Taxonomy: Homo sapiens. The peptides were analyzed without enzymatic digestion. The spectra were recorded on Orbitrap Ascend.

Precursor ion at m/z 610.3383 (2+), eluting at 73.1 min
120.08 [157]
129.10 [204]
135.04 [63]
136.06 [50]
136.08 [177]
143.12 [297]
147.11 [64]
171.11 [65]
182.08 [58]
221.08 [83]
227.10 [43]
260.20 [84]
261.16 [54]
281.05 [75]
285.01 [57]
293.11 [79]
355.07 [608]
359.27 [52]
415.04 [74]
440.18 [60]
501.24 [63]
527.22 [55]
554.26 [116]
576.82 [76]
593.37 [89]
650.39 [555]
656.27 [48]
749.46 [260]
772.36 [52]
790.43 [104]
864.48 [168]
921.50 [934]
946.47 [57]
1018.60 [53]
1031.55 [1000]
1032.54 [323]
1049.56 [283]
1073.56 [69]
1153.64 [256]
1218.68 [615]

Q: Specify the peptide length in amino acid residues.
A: 12 residues.

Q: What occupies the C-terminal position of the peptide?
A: K = lysine.

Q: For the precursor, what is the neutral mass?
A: 1218.662 Da, calculated as (m/z − 1.00728) × 2.

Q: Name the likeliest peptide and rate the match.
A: AVQGDVGSFVLK, firm

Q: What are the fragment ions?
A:
147.11	y1+
260.20	y2+
359.27	y3+
593.37	y5+
650.39	y6+
749.46	y7+
864.48	y8+
921.50	y9+
1049.56	y10+
171.11	b2+
1073.56	b11+
129.10	y1-H2O+
1031.55	y10-H2O+
1032.54	y10-NH3+
143.12	a2+
120.08	imm. F

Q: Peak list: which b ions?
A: b2 and b11.